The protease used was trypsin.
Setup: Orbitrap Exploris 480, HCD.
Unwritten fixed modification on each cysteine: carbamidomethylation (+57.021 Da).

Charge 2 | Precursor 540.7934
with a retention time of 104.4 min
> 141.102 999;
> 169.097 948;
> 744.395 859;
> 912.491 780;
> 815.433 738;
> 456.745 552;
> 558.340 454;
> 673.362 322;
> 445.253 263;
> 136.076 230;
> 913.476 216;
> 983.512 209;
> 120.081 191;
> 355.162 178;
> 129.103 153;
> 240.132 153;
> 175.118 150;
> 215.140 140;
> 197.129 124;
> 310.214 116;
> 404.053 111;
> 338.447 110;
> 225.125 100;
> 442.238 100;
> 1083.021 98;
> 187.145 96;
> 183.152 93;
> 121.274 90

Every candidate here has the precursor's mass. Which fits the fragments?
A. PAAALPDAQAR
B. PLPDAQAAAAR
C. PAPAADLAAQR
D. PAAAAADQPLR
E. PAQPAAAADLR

PAPAADLAAQR, choice C. Count the b and y ions that match: 7 for A, 2 for B, 10 for C, 6 for D and 5 for E.

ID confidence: 99%
Fragment ions: 141.102: a2 | 169.097: b2 | 175.118: y1 | 240.132: APA internal | 355.162: PAAD internal | 445.253: y4 | 456.745: y9++ | 558.340: y5 | 673.362: y6 | 744.395: y7 | 815.433: y8 | 912.491: y9 | 983.512: y10